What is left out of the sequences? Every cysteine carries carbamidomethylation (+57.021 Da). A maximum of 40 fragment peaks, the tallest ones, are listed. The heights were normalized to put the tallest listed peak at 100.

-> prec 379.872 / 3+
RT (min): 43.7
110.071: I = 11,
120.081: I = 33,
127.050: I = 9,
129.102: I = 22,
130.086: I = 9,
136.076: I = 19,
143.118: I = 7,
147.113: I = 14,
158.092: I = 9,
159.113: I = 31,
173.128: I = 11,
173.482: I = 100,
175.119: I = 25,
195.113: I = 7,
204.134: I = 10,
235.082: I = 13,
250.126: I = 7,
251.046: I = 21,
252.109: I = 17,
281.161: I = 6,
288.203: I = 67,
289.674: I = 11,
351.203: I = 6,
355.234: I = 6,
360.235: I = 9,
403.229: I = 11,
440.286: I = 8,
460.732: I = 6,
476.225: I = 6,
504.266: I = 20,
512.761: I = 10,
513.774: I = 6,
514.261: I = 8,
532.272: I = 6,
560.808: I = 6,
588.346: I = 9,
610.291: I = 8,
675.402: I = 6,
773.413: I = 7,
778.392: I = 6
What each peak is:
175.119: y1
288.203: y2
403.229: y3
532.272: y4
773.413: y6
512.761: y8++
158.092: y1-NH3
514.261: y4-H2O
476.225: b4-NH3
110.071: imm H
Candidate: LNHQLEDLR - 99%
Chemical formula: C48H80N16O16; Bond coverage: 6 of 8; Taxon: Chlamydomonas reinhardtii; Measured neutral mass: 1136.594 Da

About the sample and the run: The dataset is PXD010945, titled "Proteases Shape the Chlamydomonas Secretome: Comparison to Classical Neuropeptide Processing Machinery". The sample analysed here came from Chlamydomonas reinhardtii. Soluble mating secretome separated by SDS-PAGE, gel slices in-gel digested with trypsin; nanoUPLC C18 reversed-phase, 3-35% acetonitrile gradient, Orbitrap Fusion DDA; Mascot search. Sample conditions: material: soluble secretome of mating gametes; extract: SDS-PAGE gel slice, tryptic digest. Cleaved with trypsin. The mass spectrometer used was Orbitrap Fusion, with HCD as the fragmentation method.